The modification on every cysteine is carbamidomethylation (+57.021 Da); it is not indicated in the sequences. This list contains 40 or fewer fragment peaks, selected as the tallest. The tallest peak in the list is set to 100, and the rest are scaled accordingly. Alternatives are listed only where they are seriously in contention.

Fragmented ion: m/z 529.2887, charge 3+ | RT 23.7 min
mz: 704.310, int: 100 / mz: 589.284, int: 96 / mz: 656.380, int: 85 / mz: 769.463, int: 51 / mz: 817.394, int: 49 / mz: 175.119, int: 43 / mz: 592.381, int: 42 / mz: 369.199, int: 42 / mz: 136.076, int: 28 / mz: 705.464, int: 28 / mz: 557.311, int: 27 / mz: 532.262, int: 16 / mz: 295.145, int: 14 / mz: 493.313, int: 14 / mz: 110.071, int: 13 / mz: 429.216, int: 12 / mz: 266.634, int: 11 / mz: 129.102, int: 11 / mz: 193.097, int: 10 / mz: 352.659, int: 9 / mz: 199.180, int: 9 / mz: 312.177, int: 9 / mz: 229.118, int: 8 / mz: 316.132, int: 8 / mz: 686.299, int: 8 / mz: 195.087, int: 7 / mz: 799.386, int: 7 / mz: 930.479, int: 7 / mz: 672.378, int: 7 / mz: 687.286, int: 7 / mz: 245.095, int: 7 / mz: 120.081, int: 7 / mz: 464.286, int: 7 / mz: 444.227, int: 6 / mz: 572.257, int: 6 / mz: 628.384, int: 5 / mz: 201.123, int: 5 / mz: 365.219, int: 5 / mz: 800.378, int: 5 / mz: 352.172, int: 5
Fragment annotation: 110.071: H immonium, 136.076: Y immonium, 175.119: y1+, 195.087: int(GH), 201.123: int(LD-CO), 229.118: int(LD), 245.095: int(PM(+15.99)), 266.634: y4++, 295.145: y5++, 312.177: y2+, 316.132: int(PM(+15.99)A), 352.172: y3-NH3+, 352.659: y6++, 369.199: y3+, 429.216: int(PM(+15.99)AL), 444.227: b4+, 493.313: b5-CH4SO+, 532.262: y4+, 557.311: b5+, 572.257: y5-NH3+, 589.284: y5+, 592.381: b6-CH4SO+, 628.384: a6+, 656.380: b6+, 686.299: y6-H2O+, 687.286: y6-NH3+, 704.310: y6+, 705.464: b7-CH4SO+, 769.463: b7+, 799.386: y7-H2O+, 817.394: y7+, 930.479: y8+
Top candidate: KPM(+15.99)ALVILDGYGHR - secure, 99%
Modifications: oxidation on M3 | Chemical formula: C71H116N20O19S | Calculated mass: 1584.8446 Da | Precursor mass error: -0.2 ppm | Explained intensity: 93% | Bonds covered: 10 of 13 | Protein's organism: Aliivibrio salmonicida | Neutral mass: 1584.844 Da

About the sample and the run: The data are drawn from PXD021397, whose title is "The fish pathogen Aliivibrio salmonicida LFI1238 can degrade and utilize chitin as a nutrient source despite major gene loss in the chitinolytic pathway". The sample originates from Aliivibrio salmonicida LFI1238. Sample conditions: strain: LFI1238; medium: minimal medium with 1% beta-chitin as sole carbon source; time: mid-exponential phase. Protein cleavage by trypsin. Instrument: Q Exactive, HCD.